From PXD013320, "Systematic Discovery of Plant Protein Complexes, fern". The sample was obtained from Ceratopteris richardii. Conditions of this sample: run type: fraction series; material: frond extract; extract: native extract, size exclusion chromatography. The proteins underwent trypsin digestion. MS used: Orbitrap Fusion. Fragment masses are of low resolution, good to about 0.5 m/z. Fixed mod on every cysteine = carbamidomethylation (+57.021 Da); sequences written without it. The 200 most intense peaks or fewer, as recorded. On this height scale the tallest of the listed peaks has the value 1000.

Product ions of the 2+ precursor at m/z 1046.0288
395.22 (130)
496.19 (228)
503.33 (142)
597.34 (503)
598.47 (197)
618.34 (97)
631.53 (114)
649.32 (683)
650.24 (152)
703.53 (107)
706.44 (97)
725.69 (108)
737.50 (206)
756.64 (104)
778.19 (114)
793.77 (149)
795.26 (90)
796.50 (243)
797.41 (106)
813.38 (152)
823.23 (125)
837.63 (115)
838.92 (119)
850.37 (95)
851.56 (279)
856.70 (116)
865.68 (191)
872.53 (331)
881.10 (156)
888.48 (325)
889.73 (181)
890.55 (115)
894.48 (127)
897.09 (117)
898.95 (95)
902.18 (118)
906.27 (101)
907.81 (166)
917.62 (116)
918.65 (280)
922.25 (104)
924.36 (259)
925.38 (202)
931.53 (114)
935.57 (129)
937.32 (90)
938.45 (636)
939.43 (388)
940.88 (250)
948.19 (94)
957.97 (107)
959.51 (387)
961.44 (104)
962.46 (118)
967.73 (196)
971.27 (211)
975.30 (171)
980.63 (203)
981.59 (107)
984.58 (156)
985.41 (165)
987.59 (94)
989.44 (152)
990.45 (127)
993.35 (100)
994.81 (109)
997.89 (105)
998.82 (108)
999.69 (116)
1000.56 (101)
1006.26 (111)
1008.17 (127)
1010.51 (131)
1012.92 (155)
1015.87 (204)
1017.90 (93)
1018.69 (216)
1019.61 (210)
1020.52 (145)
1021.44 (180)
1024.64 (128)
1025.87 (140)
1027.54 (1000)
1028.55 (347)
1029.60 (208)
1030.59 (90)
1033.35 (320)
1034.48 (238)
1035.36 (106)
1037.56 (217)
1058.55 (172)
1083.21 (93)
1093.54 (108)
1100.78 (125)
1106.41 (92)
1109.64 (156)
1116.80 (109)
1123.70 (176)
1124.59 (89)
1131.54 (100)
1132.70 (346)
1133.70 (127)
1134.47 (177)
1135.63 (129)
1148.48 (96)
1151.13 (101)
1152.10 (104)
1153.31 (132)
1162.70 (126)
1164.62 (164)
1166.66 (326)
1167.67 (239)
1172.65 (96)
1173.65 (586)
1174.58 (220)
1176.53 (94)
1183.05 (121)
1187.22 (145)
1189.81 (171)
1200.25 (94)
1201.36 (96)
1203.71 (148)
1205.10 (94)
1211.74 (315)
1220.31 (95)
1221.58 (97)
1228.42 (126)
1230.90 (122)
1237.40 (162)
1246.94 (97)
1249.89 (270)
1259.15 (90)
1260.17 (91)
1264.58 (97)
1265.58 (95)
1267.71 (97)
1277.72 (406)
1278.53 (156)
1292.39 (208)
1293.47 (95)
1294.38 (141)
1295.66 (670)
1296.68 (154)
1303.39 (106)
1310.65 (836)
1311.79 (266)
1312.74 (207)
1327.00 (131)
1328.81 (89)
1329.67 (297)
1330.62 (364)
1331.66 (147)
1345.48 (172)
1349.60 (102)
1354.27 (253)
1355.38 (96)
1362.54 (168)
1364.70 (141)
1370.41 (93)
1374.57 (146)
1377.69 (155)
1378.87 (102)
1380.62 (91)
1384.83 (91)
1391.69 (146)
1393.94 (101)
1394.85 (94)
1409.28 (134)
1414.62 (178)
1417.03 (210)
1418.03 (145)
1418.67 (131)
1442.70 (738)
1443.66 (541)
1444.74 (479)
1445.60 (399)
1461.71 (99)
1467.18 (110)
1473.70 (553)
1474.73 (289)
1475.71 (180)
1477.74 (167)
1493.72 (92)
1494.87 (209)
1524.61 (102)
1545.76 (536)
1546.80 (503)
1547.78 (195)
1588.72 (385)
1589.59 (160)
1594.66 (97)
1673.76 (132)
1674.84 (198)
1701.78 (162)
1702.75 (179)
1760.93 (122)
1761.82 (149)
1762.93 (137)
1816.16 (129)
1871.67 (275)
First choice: LYILDYHDVYFPYLEK (very strong, 99%)
Modifications: none | Mass error: +1.4 ppm | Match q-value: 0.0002 | Protein match: Lipoxygenase (KP509_04G085100, A0A8T2UYV8) | Protein's organism: Ceratopteris richardii | Order taken from the database: L1-I3, P12-K16
Identified fragments: b4 503.33, b5 618.34, y5 649.32, y5 isotope 650.24, y6 796.50, y6 isotope 797.41, y7 959.51, b8 1033.35, b8 isotope 1034.48, y8 1058.55, b9 1132.70, b9 isotope 1133.70, y9 1173.65, y9 isotope 1174.58, b10 1295.66, b10 isotope 1296.68, y10 1310.65, y10 isotope 1311.79, b11 1442.70, b11 isotope 1443.66, y11 1473.70, y11 isotope 1474.73, y12 1588.72, y12 isotope 1589.59, y13 1701.78